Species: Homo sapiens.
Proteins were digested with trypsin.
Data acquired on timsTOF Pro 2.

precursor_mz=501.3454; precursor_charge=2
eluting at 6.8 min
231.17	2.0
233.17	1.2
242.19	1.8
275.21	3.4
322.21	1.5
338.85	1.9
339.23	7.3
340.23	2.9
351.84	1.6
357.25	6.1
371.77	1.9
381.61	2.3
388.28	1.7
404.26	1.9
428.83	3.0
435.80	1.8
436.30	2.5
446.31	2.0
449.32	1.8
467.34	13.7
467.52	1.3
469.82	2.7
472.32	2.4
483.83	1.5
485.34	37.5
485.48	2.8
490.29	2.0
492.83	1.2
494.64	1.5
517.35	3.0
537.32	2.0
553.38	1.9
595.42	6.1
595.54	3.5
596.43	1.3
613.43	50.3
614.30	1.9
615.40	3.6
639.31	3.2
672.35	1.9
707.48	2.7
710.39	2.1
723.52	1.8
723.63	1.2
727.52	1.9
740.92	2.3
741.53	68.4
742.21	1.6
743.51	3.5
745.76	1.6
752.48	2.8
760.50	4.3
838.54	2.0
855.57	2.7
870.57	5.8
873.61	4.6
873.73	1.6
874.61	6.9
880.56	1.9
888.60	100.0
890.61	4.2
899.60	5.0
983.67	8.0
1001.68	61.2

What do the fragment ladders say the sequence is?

Precursor at m/z 501.3454 and 2+, hence neutral mass 1000.676 Da.

y ladder (C-terminus first), start = water + proton (19.018):
y2 275.21: +256.19 = a mass that would fit K + K
y3 388.28: +113.07 = L/I
y4 485.34: +97.06 = P
y5 613.43: +128.09 = K
y6 741.53: +128.10 = K
y7 888.60: +147.07 = F
Subtracting the last y ion from MH+: 113.08 = L/I

b ladder from the N-terminus, baseline proton = 1.007:
b ion 517.35: +516.34 = an unread stretch
b ion 855.57: +338.22 = an unread stretch
Last b ion to whole peptide (MH+, less water): 128.10 = K

Between the cleavages of b 855.57 and y 275.21, by the precursor mass: 128.09 = K

The match is the peptide IFKKPLKK. Its calculated mass is 1000.680 Da. Note that the steps do not separate L from I.

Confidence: 0.99
Fragment annotation:
888.60,y7
741.53,y6
1001.68,p
613.43,y5
485.34,y4
275.21,y2
517.35,b4
855.57,b7
838.54,b7-NH3
404.26,int. FKK
388.28,y3
233.17,a2
492.83,p-NH3^2